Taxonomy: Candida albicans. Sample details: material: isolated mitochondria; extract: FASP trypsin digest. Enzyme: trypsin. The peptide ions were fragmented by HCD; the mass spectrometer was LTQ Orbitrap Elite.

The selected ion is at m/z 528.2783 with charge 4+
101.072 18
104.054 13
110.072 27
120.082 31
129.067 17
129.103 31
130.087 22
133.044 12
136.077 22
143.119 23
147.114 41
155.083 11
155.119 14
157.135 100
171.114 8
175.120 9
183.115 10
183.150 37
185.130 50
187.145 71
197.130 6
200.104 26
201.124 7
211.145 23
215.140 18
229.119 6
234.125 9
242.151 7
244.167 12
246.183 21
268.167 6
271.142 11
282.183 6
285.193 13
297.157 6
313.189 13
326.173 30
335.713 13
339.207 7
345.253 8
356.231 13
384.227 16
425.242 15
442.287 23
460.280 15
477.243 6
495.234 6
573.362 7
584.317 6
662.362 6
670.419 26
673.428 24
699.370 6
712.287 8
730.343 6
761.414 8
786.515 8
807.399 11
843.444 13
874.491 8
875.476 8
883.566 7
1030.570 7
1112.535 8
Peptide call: ALAGAIGC(cam)GATHGAMTPIDVVK
Assignment confidence: confident
Modifications: carbamidomethylation on C8 | Elemental formula: C90H152N26O28S2 | Calculated mass: 2109.0711 Da | Precursor mass error: +6.2 ppm | Cleavages seen: 12 of 21 | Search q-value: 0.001 | From protein: Mitochondrial thiamine pyrophosphate carrier 1 (MIR1, Q5AP79) | Protein's organism: Candida albicans | Peptide ends: one end was not made by the enzyme | Residues whose order the peaks leave open: A1-L2, A3-G4, G7-T11, G13-T16
Explained peaks: y1 +K = 147.114, y2 +V = 246.183, y3 +V = 345.253, y4 +D = 460.280, y5 +I = 573.362, y6 +P = 670.419, y6 2+ = 335.713, y10 = 1030.570, y11 2+ +H = 584.317, y16 2+ = 807.399, b2 +AL = 185.130, b4 +AG = 313.189, b5 +A = 384.227, y1-H2O = 129.103, y1-NH3 = 130.087, a2 = 157.135, a4 = 285.193, a5 = 356.231, internal-AGA = 200.104, internal-LAG = 242.151, internal-PID = 326.173, internal-PIDV = 425.242, immonium M = 104.054, immonium H = 110.072, immonium C(cam) = 133.044